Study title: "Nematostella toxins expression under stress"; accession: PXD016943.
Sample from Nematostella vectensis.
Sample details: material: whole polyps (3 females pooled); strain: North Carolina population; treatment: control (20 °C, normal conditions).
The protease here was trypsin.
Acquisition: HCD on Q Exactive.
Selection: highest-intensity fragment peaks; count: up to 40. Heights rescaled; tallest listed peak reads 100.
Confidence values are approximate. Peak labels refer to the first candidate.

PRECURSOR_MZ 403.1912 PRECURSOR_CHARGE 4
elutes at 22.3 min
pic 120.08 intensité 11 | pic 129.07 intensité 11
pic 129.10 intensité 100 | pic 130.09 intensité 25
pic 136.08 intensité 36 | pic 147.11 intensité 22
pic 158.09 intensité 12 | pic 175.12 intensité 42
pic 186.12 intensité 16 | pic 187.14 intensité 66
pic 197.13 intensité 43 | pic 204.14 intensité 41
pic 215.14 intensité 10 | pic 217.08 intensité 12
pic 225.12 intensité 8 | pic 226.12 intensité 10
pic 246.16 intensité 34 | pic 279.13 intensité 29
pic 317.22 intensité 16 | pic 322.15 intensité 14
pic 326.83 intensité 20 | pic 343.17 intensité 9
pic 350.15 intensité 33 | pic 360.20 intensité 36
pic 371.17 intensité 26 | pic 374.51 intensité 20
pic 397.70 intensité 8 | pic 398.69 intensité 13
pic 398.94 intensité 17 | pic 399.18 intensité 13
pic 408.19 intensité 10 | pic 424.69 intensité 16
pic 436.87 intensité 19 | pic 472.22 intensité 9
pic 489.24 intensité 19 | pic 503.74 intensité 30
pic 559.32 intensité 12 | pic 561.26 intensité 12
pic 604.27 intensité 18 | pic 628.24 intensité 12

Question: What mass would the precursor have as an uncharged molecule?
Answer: Take the m/z, subtract 1.00728, multiply what remains by 4, and you get 1608.736 Da.

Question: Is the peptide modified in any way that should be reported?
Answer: Yes, the peptide bears cyclisation to pyroglutamate on the N-terminus.

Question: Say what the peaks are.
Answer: 175.12 y1, 246.16 y2, 360.20 y3, 489.24 y4, 604.27 y5, 371.17 y6++, 350.15 b3, 628.24 b5, 503.74 b8++, 561.26 b9++, 374.51 b9+++, 158.09 y1-NH3, 343.17 y3-NH3, 472.22 y4-NH3, 322.15 a3, 398.69 precursor-H2O++++, 398.94 precursor-NH3++++, 136.08 imm(Y), 399.18 precursor-NH3++++ iso1

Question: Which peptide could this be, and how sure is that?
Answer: [Gln->pyro-Glu]-QTHYDKLHDENAR (prob. 99%)

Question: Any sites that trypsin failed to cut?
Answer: Count: 1. Location: after K6.